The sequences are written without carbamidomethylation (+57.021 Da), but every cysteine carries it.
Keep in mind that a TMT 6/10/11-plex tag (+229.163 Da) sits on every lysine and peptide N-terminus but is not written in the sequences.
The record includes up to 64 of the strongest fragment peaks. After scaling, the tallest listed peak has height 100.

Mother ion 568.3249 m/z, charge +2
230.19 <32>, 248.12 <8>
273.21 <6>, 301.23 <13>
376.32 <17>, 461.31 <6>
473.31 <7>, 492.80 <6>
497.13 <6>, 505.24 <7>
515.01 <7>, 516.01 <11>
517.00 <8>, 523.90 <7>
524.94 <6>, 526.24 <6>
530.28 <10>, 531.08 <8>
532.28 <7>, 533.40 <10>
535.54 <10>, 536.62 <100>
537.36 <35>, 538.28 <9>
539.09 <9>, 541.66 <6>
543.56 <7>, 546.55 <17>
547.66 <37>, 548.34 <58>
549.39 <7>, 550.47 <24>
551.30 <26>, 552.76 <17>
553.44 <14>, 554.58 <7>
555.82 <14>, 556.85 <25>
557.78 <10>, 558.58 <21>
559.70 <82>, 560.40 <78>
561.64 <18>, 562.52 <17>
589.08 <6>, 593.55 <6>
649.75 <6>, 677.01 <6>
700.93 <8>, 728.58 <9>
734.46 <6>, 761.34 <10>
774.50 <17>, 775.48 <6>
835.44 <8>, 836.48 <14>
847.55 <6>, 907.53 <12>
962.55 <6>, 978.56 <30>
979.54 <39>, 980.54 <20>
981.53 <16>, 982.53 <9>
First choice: AFGTQINR (prob. 0.90)
PTMs: only the fixed ones | Calculated mass: 1134.6348 Da | Mass error: +0.4 ppm | Explained intensity: 13% | Bonds covered: 5 of 7 | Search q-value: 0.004 | Protein: PR domain zinc finger protein 2 (PRDM2, Q13029) | Location: 398-405 | Organism: Homo sapiens | Observed mass: 1134.635 Da
Peak labels: a1 = 273.21, b1 = 301.23, b3 = 505.24, y4 = 530.28, parent-H2O++ = 559.70, b5 = 734.46, y7 = 835.44, b6 = 847.55

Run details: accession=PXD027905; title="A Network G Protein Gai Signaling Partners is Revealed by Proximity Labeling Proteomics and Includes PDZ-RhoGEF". The sample is from Homo sapiens. Proteins were proteolysed with trypsin. Instrument: Orbitrap Fusion, CID. Fragments were measured at unit resolution, so match them within 0.5 m/z.